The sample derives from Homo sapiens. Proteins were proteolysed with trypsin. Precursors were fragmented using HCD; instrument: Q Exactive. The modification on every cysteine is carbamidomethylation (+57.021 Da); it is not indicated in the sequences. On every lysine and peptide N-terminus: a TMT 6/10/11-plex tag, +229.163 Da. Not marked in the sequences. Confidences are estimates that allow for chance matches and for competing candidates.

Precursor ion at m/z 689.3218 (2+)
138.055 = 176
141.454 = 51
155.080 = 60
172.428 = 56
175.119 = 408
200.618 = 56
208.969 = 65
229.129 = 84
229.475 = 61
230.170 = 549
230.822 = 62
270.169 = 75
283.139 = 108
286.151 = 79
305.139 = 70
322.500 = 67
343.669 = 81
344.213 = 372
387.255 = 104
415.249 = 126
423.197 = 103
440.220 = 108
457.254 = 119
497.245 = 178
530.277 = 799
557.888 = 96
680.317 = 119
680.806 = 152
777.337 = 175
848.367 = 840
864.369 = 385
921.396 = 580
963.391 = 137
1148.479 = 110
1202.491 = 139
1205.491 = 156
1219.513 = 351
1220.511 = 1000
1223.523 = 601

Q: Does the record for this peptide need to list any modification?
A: Modifications to report: none.

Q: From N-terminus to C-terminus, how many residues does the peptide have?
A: Residue count: 11.

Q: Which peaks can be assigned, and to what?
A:
175.119,y1 +R
457.254,y4 +PGQ
848.367,y8
963.391,y9 +D
344.213,b1 +N
415.249,b2 +A
530.277,b3 +D
777.337,b5 +CS
864.369,b6 +S
921.396,b7 +G
286.151,y2-17
440.220,y4-17
497.245,y5-17
387.255,a2
680.317,p-18^2+
680.806,p-17^2+
155.080,internal GP
283.139,internal PGQ
230.170,cleaved tag

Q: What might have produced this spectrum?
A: NADCSSGPGQR (confidence 99%)

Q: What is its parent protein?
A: Cancer-related nucleoside-triphosphatase (NTPCR, Q9BSD7), residues 98 to 108.